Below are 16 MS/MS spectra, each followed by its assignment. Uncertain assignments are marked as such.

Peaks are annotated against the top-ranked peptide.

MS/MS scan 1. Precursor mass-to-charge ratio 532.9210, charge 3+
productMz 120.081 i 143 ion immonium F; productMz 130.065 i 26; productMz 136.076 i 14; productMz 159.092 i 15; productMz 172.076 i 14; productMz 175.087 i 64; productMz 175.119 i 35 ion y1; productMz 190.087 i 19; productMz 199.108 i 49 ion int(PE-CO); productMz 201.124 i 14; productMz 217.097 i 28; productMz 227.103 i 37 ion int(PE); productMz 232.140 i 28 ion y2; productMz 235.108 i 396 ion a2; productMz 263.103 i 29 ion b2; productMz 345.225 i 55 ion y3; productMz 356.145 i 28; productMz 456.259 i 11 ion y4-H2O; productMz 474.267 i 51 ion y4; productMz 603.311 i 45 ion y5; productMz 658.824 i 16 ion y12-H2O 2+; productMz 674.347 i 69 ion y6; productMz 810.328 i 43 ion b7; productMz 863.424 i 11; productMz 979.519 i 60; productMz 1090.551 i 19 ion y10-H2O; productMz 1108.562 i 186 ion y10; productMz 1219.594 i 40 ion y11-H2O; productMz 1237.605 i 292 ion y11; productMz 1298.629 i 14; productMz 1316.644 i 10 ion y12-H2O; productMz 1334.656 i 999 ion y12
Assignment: DFPEEVAIAEELGR plus a sodium ion in place of a proton (+21.982 Da), site not determined (90%)

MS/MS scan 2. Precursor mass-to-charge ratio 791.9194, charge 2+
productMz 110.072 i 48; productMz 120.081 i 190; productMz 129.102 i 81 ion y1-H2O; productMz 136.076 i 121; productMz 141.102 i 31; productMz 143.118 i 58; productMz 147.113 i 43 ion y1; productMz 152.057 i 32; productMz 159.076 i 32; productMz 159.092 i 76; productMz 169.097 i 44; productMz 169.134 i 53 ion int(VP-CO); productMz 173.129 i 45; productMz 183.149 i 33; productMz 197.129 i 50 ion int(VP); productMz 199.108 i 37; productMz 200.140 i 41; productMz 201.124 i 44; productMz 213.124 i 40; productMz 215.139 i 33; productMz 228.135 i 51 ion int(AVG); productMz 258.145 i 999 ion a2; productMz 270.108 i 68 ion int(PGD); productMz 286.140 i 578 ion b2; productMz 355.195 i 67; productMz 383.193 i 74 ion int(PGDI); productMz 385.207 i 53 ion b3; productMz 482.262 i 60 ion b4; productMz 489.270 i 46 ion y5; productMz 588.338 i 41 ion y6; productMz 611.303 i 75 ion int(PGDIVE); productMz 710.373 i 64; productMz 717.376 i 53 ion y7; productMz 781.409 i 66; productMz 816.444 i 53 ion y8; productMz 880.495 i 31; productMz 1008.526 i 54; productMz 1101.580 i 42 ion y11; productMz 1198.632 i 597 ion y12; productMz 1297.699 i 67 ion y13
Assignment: [Carbamidomethyl]-DIVPGDIVEVAVGDK (60%); D[Carbamidomethyl]IVPGDIVEVAVGDK (10%); another sequence or form (30%)
The peaks do not settle the modification site.

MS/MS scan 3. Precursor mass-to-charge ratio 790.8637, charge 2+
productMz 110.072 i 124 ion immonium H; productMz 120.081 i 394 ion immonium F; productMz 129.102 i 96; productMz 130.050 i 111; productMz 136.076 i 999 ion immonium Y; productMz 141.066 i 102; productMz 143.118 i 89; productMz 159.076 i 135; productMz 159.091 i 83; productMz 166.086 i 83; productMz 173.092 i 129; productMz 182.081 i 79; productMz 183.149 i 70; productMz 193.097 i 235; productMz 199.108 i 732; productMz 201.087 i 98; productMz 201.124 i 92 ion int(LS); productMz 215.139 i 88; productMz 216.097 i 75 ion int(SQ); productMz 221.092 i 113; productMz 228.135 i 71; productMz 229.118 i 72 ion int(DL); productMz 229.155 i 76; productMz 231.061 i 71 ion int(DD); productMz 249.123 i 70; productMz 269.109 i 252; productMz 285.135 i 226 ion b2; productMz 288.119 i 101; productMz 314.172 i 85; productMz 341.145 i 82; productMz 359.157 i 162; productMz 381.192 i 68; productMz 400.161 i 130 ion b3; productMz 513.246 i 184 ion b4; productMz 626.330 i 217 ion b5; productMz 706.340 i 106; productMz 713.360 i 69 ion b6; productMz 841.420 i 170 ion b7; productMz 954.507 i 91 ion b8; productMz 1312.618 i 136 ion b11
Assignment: FHDLLSQLDDQYS (99%)

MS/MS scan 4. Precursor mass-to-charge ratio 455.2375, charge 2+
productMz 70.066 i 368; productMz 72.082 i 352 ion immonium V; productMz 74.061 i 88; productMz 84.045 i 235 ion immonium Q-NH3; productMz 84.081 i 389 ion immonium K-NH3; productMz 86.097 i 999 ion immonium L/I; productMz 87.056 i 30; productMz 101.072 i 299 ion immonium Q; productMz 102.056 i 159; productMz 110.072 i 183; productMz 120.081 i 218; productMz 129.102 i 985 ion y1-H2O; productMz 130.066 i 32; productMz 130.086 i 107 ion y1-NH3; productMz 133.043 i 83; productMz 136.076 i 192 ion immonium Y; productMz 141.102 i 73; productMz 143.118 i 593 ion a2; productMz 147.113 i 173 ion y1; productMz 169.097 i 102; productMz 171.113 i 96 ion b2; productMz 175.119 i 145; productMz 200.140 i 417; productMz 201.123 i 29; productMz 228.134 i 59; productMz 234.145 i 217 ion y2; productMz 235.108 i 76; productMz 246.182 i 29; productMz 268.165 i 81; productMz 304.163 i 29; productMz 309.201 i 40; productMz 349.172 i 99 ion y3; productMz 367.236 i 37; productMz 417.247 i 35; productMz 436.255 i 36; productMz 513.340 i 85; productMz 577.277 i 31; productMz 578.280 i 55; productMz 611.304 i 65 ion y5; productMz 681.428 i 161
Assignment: GLQYVDSK (55%); GIGPTYSSK (15%); another sequence or form (30%)
More than one sequence is compatible with the scan.

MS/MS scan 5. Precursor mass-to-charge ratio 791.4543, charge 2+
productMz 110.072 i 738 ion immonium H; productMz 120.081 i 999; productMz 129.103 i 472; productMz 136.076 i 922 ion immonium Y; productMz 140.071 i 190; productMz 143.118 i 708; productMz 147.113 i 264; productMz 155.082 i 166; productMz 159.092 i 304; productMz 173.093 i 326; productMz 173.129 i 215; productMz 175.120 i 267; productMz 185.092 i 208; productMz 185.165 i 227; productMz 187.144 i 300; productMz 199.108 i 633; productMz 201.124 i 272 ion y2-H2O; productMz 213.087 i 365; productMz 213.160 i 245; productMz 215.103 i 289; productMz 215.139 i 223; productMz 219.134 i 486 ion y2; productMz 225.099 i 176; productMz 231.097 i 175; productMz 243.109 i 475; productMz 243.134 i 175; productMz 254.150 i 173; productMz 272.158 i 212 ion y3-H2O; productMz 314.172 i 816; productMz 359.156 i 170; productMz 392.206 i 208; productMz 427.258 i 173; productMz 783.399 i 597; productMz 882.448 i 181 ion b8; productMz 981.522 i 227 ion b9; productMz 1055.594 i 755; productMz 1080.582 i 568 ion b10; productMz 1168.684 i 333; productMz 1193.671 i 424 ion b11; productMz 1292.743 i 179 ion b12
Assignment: YSGLQPHVVVLVATV (90%)

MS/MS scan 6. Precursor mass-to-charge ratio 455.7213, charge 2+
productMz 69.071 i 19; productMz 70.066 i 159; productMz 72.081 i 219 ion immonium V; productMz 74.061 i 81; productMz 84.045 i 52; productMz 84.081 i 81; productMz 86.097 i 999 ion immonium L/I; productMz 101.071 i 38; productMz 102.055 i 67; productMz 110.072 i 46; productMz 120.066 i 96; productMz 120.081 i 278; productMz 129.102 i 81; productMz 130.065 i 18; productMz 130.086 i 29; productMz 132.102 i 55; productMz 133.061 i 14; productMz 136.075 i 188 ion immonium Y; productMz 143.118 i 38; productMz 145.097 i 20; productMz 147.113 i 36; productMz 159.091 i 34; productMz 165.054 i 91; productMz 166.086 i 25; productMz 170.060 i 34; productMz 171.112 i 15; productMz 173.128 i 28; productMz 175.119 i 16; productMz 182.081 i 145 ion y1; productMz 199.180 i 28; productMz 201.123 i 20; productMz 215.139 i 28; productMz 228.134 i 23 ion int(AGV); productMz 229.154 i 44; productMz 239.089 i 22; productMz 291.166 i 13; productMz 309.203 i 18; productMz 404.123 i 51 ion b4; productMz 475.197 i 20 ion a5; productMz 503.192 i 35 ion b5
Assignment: DC[Carbamidomethyl]AGVILY (40%); another sequence or form (60%)

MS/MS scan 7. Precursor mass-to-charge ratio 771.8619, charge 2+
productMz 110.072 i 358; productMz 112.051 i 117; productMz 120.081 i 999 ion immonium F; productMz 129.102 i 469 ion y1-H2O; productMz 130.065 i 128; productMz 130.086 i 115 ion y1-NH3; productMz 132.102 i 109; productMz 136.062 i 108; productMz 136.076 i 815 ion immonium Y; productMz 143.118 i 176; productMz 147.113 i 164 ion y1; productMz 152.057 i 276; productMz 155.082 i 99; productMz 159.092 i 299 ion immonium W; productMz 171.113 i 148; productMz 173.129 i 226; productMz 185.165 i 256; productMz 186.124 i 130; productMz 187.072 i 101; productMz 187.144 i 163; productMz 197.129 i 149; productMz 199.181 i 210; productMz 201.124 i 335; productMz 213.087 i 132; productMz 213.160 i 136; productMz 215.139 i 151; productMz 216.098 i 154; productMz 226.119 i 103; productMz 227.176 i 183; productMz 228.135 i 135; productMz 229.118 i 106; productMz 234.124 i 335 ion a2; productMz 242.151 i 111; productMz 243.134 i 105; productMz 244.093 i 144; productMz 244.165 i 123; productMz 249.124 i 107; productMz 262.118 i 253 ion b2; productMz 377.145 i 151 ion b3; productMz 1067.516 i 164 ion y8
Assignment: NFDVTYNWIQDK (45%); another sequence or form (55%)

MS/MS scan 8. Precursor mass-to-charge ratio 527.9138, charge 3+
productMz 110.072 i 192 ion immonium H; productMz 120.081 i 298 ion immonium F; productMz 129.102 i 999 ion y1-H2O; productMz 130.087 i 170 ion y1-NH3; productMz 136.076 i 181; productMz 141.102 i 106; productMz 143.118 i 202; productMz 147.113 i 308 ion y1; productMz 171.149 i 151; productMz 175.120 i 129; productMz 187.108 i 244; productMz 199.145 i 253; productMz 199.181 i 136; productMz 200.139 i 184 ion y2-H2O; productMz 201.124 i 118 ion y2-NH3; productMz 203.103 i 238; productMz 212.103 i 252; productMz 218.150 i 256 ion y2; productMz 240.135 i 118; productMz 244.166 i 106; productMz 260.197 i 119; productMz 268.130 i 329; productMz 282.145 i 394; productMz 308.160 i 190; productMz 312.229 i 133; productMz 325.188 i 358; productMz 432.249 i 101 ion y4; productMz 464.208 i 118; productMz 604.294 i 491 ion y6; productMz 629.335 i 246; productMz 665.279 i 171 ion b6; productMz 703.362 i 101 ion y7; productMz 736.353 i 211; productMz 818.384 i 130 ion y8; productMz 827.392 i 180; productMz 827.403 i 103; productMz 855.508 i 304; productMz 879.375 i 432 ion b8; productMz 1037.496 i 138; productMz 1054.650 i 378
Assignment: FHHEGGVDVGDVDAK (99%)

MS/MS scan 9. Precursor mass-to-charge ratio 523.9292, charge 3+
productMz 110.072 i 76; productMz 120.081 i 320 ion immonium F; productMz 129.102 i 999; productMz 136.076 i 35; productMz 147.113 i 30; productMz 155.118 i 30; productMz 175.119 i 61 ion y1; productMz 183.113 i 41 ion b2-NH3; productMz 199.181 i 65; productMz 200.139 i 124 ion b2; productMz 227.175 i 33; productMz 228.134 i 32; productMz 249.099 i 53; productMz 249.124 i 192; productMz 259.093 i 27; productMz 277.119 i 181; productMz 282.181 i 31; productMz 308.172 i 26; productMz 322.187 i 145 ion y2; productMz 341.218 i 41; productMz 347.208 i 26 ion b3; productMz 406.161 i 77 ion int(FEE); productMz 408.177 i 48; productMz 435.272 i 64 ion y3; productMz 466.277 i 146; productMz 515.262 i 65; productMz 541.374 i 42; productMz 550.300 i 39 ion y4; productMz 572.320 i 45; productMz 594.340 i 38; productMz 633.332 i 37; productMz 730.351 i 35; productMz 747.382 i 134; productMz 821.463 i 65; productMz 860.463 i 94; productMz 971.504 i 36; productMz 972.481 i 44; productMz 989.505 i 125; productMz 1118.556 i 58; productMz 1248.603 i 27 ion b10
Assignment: AKFEELNM[Carbamidomethyl]DLFR (55%); AKFE[Carbamidomethyl]ELNMDLFR (15%); another sequence or form (30%)
The peaks do not settle the modification site.

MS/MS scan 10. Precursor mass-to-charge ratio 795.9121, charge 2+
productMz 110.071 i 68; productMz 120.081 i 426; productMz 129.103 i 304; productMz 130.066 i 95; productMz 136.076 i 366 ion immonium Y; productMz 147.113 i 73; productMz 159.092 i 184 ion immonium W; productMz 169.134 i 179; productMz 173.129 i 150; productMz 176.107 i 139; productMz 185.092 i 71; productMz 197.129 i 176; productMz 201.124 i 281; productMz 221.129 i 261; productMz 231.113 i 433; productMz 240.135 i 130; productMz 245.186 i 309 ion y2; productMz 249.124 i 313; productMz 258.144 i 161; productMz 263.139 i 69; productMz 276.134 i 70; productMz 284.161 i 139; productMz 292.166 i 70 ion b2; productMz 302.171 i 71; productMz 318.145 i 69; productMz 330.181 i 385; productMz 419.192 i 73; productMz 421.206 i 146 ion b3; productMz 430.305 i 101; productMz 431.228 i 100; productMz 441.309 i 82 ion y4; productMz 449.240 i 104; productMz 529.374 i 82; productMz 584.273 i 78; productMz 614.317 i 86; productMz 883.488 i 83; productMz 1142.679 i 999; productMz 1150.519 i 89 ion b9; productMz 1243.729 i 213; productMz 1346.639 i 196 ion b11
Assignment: YKEWVDQNSPVLL (55%); another sequence or form (45%)

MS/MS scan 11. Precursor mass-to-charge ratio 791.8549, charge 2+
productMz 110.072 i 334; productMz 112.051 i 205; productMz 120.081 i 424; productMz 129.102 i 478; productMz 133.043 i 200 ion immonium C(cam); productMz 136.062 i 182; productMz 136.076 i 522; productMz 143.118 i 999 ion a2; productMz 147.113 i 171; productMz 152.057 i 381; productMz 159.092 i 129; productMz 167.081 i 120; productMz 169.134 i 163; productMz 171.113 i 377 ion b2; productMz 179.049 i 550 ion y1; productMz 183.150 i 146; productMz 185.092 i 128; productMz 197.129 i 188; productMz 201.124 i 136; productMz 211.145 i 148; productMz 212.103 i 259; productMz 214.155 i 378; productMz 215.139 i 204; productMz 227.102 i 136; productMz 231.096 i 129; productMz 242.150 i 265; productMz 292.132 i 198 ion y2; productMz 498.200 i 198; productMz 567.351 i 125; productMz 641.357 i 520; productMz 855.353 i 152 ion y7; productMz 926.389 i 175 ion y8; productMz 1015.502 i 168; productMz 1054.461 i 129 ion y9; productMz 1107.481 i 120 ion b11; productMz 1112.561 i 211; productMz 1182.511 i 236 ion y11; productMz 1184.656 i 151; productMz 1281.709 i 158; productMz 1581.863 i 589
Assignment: AVTEGAQAVEEPSIC[Carbamidomethyl] plus a sodium ion in place of a proton (+21.982 Da), site not determined (90%)

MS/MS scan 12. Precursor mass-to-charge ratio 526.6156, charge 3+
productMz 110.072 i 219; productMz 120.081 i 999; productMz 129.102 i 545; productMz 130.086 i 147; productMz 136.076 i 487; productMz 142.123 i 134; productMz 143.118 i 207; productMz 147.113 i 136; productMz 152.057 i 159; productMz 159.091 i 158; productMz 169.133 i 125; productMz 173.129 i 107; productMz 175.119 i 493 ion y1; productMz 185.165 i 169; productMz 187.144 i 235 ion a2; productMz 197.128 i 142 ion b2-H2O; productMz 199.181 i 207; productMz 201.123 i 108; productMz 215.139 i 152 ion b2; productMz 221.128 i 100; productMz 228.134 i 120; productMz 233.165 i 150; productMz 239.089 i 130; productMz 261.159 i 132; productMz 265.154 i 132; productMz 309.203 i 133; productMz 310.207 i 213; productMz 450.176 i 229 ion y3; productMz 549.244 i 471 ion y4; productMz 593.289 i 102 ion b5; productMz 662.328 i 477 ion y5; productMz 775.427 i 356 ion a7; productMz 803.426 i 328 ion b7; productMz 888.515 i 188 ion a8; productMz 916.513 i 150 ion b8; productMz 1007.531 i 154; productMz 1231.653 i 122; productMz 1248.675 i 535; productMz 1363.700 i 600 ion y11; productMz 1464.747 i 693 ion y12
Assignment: LTDQLPLIIVC[Carbamidomethyl]DR with a sodium ion in place of a proton (+21.982 Da); the site is not settled (90%)

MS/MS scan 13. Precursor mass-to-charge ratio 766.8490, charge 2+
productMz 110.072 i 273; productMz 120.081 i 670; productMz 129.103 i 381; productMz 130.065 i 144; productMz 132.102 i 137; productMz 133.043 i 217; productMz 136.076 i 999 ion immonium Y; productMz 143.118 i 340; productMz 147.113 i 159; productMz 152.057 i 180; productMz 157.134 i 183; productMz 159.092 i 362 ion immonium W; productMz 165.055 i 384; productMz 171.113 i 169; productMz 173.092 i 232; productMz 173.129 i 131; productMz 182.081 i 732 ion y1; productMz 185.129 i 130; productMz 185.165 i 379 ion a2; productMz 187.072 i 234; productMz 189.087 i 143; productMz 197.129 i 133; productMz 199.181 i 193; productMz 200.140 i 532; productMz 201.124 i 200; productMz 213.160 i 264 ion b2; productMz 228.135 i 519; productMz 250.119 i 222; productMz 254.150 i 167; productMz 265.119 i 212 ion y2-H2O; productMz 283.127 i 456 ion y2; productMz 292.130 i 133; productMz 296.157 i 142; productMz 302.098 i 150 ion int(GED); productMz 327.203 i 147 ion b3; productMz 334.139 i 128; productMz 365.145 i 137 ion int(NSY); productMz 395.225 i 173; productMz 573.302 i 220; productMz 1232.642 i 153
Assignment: VLNSYWVGEDSTY (70%); another sequence or form (30%)

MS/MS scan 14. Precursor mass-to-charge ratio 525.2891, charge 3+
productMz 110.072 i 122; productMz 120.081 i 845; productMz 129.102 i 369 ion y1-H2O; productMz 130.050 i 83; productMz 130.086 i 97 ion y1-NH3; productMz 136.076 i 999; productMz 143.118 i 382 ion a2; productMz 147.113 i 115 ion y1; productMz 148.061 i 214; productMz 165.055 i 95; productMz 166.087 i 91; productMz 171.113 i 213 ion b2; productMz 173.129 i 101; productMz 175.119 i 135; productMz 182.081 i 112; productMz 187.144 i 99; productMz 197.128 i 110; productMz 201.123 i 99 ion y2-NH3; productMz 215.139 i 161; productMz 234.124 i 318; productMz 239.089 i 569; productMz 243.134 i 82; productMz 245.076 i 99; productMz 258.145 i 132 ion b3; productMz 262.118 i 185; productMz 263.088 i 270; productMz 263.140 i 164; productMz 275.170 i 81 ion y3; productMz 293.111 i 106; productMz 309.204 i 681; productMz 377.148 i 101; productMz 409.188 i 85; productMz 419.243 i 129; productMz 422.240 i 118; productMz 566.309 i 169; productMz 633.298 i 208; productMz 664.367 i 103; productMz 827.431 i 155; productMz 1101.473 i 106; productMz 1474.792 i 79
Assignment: AVSIVRETQSLDGAK (35%); VAAPDVVVPTLDTVR + a sodium ion in place of a proton (+21.982 Da) (site open) (10%); another sequence or form (55%)
More than one sequence is compatible with the scan.

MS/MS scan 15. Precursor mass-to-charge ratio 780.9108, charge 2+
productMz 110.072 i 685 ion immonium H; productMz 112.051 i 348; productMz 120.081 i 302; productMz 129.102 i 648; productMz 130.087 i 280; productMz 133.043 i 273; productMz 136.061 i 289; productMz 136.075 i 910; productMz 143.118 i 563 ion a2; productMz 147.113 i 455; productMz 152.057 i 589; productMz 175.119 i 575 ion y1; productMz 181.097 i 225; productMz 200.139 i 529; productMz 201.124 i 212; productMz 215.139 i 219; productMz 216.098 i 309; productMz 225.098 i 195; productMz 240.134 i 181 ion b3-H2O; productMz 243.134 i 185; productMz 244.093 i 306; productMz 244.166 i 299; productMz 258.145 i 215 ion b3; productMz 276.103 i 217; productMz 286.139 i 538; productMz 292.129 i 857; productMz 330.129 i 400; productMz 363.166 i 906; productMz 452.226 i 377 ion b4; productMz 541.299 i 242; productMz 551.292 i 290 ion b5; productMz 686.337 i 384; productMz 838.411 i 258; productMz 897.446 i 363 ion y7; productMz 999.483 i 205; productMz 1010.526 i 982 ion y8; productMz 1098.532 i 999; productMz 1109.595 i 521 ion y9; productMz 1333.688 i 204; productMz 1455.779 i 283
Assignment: GISH[Carbamidomethyl]VIVDEIHER (30%); [Carbamidomethyl]-GISHVIVDEIHER (5%); another sequence or form (65%)
The peaks do not settle the modification site.

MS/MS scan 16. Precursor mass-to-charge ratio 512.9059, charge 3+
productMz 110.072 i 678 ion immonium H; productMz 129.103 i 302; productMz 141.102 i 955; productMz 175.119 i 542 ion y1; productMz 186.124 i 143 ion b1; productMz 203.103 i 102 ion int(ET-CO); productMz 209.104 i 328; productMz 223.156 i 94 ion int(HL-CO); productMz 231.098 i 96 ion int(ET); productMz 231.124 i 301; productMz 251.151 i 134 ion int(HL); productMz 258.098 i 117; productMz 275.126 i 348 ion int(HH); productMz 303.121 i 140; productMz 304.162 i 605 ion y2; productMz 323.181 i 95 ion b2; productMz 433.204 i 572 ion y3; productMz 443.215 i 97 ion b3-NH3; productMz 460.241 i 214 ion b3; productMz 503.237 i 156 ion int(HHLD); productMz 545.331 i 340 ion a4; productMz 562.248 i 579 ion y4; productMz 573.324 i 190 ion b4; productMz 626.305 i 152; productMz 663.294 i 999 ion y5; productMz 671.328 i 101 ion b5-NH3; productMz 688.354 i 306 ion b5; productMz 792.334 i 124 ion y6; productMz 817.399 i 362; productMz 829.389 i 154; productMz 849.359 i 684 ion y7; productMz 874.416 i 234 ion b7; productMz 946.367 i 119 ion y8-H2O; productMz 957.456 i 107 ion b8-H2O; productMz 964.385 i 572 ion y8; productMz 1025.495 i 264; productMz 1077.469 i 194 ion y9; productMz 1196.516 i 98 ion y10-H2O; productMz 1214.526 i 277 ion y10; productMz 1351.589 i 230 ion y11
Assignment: [Carbamidomethyl]-KHHLDGETEEER (90%)

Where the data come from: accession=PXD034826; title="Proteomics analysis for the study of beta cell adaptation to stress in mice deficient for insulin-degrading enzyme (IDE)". Biological source: Mus musculus. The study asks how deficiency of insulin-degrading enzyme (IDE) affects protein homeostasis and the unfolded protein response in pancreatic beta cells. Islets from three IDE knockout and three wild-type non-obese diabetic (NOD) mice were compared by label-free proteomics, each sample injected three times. Islets (~100 per mouse) lysed in RIPA, ethanol-precipitated, reduced/alkylated (TCEP/CAA), trypsin digested; nanoLC on 50 cm C18 column, 180 min gradient, Q Exactive Plus, top-10 data-dependent HCD, triplicate injections. The peptides result from digestion with trypsin. These are deconvoluted peaks, so an ion of higher charge, the precursor included, can appear at its 1+ m/z.